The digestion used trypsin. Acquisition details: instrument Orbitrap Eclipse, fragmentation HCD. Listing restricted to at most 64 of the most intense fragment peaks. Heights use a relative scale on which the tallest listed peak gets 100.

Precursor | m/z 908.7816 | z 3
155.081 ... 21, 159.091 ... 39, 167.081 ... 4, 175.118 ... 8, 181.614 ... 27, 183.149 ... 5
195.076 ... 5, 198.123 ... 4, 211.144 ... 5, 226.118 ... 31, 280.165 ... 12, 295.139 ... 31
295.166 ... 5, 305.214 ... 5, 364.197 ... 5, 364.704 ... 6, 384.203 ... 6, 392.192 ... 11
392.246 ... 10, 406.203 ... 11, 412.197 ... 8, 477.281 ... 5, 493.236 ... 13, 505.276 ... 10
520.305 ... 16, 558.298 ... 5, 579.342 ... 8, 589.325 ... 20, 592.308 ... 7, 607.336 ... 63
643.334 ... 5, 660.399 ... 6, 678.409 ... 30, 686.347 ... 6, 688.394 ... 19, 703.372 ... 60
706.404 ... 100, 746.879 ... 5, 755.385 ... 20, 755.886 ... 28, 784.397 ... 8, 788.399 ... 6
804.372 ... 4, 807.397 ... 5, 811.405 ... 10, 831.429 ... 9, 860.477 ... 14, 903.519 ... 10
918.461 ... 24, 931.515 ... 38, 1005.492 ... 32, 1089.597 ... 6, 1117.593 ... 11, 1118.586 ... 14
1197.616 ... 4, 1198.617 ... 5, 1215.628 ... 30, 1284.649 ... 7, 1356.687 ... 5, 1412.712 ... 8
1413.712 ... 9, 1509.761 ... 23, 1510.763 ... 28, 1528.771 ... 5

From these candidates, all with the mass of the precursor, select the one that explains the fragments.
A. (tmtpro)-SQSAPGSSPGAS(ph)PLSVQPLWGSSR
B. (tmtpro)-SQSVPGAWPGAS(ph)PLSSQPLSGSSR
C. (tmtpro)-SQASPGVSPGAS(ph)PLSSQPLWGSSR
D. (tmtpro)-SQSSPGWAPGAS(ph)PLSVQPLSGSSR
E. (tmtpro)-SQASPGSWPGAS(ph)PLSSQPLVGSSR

It's B: (tmtpro)-SQSVPGAWPGAS(ph)PLSSQPLSGSSR.

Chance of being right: 0.99
Fragment ions: 155.081 is internal-PG, 159.091 is imm(W), 175.118 is y1, 183.149 is internal-PL-CO, 198.123 is internal-QP-CO, 211.144 is internal-PL, 226.118 is internal-QP, 305.214 is cleaved tag, 392.246 is b1, 406.203 is y4, 412.197 is internal-PGAW, 493.236 is y5, 520.305 is b2, 579.342 is a3, 589.325 is b3-H2O, 607.336 is b3, 678.409 is a4, 686.347 is y7-NH3, 688.394 is b4-H2O, 703.372 is y7, 706.404 is b4, 755.385 is y16-H3PO4²⁺, 755.886 is y16-H3PO4²⁺ 13C, 804.372 is y16²⁺, 831.429 is y8, 860.477 is b6, 903.519 is a7, 918.461 is y9, 931.515 is b7, 1005.492 is y10, 1089.597 is a8, 1117.593 is b8, 1118.586 is y11, 1197.616 is b9-NH3, 1198.617 is b9-NH3 13C, 1215.628 is y12, 1284.649 is y13-H3PO4, 1412.712 is y15-H3PO4, 1413.712 is y15-H3PO4 13C, 1509.761 is y16-H3PO4, 1510.763 is y16-H3PO4 13C